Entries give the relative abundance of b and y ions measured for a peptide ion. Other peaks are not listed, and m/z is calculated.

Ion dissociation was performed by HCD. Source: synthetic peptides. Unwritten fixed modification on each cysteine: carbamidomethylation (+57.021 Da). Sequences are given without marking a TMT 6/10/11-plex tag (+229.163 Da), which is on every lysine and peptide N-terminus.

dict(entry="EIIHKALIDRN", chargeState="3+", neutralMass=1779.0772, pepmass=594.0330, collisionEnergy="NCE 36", data={
    133.061: (25, "y1"),
    289.162: (62, "y2"),
    359.213: (35, "b1"),
    472.297: (30, "b2"),
    529.830: (15, "y7²⁺"),
    540.352: (28, "b5²⁺"),
    575.871: (22, "b6²⁺"),
    585.381: (31, "b3"),
    598.359: (13, "y8²⁺"),
    632.413: (35, "b7²⁺"),
    654.901: (16, "y9²⁺"),
    688.955: (13, "b8²⁺"),
    701.394: (17, "y6"),
    711.443: (22, "y10²⁺"),
    722.440: (12, "b4"),
    746.469: (100, "b9²⁺")
})

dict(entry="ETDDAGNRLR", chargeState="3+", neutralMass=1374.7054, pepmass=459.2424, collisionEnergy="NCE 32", data={
    175.119: (21, "y1"),
    288.203: (5, "y2"),
    308.188: (1, "y5²⁺"),
    343.706: (100, "y6²⁺"),
    359.213: (5, "b1"),
    401.220: (21, "y7²⁺"),
    460.260: (6, "b2"),
    509.257: (7, "y9²⁺"),
    544.762: (11, "b8²⁺"),
    575.287: (27, "b3"),
    601.304: (7, "b9²⁺"),
    615.369: (2, "y5"),
    686.406: (1, "y6"),
    690.314: (75, "b4"),
    761.352: (2, "b5"),
    818.373: (3, "b6")
})

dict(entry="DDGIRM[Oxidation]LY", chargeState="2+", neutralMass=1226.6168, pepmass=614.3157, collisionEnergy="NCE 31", data={
    182.081: (16, "y1"),
    295.165: (9, "y2"),
    345.197: (38, "b1"),
    393.719: (53, "b5²⁺"),
    442.201: (3, "y3"),
    460.224: (100, "b2"),
    467.237: (15, "b6²⁺"),
    517.246: (24, "b3"),
    523.779: (18, "b7²⁺"),
    630.330: (36, "b4"),
    768.407: (32, "y6"),
    786.431: (4, "b5"),
    883.434: (14, "y7")
})

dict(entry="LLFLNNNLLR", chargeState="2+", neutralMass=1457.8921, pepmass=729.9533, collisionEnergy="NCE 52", data={
    175.119: (69, "y1"),
    288.203: (9, "y2"),
    343.254: (100, "b1"),
    401.287: (5, "y3"),
    456.338: (89, "b2"),
    515.330: (4, "y4"),
    603.407: (70, "b3"),
    629.373: (3, "y5"),
    716.491: (18, "b4"),
    743.416: (3, "y6"),
    830.534: (12, "b5"),
    856.500: (2, "y7"),
    944.577: (3, "b6"),
    1003.568: (1, "y8"),
    1116.652: (1, "y9")
})

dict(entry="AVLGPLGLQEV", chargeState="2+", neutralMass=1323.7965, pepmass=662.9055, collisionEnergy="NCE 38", data={
    118.086: (12, "y1"),
    247.129: (2, "y2"),
    301.207: (13, "b1"),
    375.187: (3, "y3"),
    400.276: (31, "b2"),
    513.360: (35, "b3"),
    570.381: (94, "b4"),
    667.434: (5, "b5"),
    780.518: (32, "b6"),
    837.540: (100, "b7"),
    950.624: (22, "b8"),
    1078.682: (4, "b9")
})

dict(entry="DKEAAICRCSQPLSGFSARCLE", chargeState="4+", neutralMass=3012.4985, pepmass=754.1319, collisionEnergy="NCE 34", data={
    148.060: (20, "y1"),
    345.197: (70, "b1"),
    416.252: (30, "b3²⁺"),
    451.771: (30, "b4²⁺"),
    468.267: (10, "b8³⁺"),
    487.290: (40, "b5²⁺"),
    543.832: (60, "b6²⁺"),
    550.622: (20, "b10³⁺"),
    593.308: (100, "b11³⁺"),
    623.847: (20, "b7²⁺"),
    625.659: (50, "b12³⁺"),
    663.353: (60, "b13³⁺"),
    692.364: (30, "b14³⁺"),
    711.371: (40, "b15³⁺"),
    735.345: (30, "y6"),
    789.405: (20, "b17³⁺"),
    825.429: (20, "b10²⁺"),
    889.458: (50, "b11²⁺"),
    890.443: (50, "y21³⁺"),
    939.435: (40, "y8"),
    1026.467: (80, "y9"),
    1066.553: (10, "b15²⁺"),
    1092.011: (10, "y19²⁺"),
    1139.551: (20, "y10"),
    1236.604: (40, "y11")
})

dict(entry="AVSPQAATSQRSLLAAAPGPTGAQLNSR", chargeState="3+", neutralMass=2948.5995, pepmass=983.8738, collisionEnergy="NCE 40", data={
    175.119: (25, "y1"),
    262.151: (9, "y2"),
    301.207: (89, "b1"),
    376.194: (9, "y3"),
    400.276: (59, "b2"),
    472.251: (9, "y9²⁺"),
    487.308: (57, "b3"),
    489.278: (8, "y4"),
    549.289: (7, "y11²⁺"),
    617.337: (7, "y5"),
    663.870: (10, "b11²⁺"),
    688.374: (7, "y6"),
    707.386: (9, "b12²⁺"),
    712.419: (21, "b5"),
    745.395: (16, "y7"),
    763.928: (12, "b13²⁺"),
    783.456: (21, "b6"),
    812.444: (2, "y17²⁺"),
    820.470: (20, "b14²⁺"),
    846.443: (6, "y8"),
    854.493: (24, "b7"),
    855.989: (36, "b15²⁺"),
    891.507: (45, "b16²⁺"),
    927.026: (45, "b17²⁺"),
    943.496: (16, "y9"),
    954.524: (6, "y19²⁺"),
    955.541: (20, "b8"),
    975.552: (4, "b18²⁺"),
    998.040: (7, "y20²⁺"),
    1000.517: (24, "y10"),
    1004.063: (10, "b19²⁺"),
    1042.573: (10, "b9"),
    1048.564: (7, "y21²⁺"),
    1084.083: (6, "y22²⁺"),
    1097.570: (100, "y11"),
    1119.601: (6, "y23²⁺"),
    1131.624: (5, "b22²⁺"),
    1167.142: (4, "b23²⁺"),
    1168.607: (31, "y12"),
    1170.632: (7, "b10"),
    1183.630: (5, "y24²⁺"),
    1232.157: (41, "y25²⁺"),
    1239.644: (29, "y13"),
    1275.673: (33, "y26²⁺"),
    1310.681: (28, "y14"),
    1325.207: (16, "y27²⁺"),
    1388.251: (10, "b27²⁺"),
    1423.765: (14, "y15"),
    1536.849: (10, "y16"),
    1623.881: (14, "y17")
})

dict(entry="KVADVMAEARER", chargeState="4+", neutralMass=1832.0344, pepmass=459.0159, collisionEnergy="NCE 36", data={
    175.119: (18, "y1"),
    230.635: (2, "y3²⁺"),
    266.154: (86, "y4²⁺"),
    294.218: (8, "b1²⁺"),
    304.162: (6, "y2"),
    343.752: (6, "b2²⁺"),
    366.193: (2, "y6²⁺"),
    379.270: (6, "b3²⁺"),
    431.714: (3, "y7²⁺"),
    436.784: (100, "b4²⁺"),
    481.248: (33, "y8²⁺"),
    486.318: (50, "b5²⁺"),
    510.634: (4, "b10³⁺"),
    531.300: (2, "y4"),
    538.761: (5, "y9²⁺"),
    551.838: (33, "b6²⁺"),
    553.648: (6, "b11³⁺"),
    574.280: (6, "y10²⁺"),
    587.357: (15, "b7²⁺"),
    623.814: (6, "y11²⁺"),
    651.878: (20, "b8²⁺"),
    660.342: (4, "y5"),
    687.397: (2, "b9²⁺"),
    731.379: (4, "y6"),
    862.420: (2, "y7")
})

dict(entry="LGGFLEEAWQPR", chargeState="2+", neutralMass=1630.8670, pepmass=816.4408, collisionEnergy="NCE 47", data={
    175.119: (59, "y1"),
    272.172: (85, "y2"),
    343.254: (54, "b1"),
    400.230: (9, "y3"),
    400.276: (29, "b2"),
    457.297: (56, "b3"),
    586.310: (14, "y4"),
    604.366: (100, "b4"),
    657.347: (32, "y5"),
    717.450: (48, "b5"),
    786.389: (15, "y6"),
    846.492: (61, "b6"),
    915.432: (6, "y7"),
    975.535: (49, "b7"),
    1028.516: (3, "y8"),
    1046.572: (13, "b8"),
    1289.627: (7, "y11")
})